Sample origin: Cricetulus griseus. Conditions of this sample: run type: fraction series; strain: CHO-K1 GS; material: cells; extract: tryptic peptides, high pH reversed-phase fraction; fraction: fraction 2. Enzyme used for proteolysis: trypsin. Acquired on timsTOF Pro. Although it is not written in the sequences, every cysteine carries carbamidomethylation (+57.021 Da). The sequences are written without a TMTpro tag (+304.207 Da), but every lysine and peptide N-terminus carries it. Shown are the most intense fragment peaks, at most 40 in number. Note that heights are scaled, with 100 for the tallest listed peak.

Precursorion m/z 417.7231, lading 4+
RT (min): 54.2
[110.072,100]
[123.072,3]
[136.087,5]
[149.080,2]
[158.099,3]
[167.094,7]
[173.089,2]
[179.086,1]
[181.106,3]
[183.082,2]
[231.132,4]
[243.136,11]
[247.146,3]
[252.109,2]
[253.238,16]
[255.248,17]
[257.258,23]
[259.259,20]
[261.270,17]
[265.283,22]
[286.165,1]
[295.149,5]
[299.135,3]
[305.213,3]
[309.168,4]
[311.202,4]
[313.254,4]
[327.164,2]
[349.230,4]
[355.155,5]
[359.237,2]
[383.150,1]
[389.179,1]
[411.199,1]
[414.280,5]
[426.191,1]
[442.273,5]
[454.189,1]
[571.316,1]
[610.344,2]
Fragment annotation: y3 +AIR (359.237), y6 +GGH (610.344), b1 +H (442.273), b2 +E (571.316), b2++ (286.165), a1 (414.280), GGH internal (252.109), MGGH internal (383.150), immonium H (110.072), whole tag (305.213)
Peptide candidates: {"HEAGDIMGGHAIR": "90%"}
Formula: C64[13C]7H115N21[15N]2O21S
Precursor mass error: +5.9 ppm
Share of listed intensity explained: 39%
Species: Cricetulus griseus
Measured neutral mass: 1666.863 Da
Order not shown by the fragments: A3-M7, G8-H10, A11-R13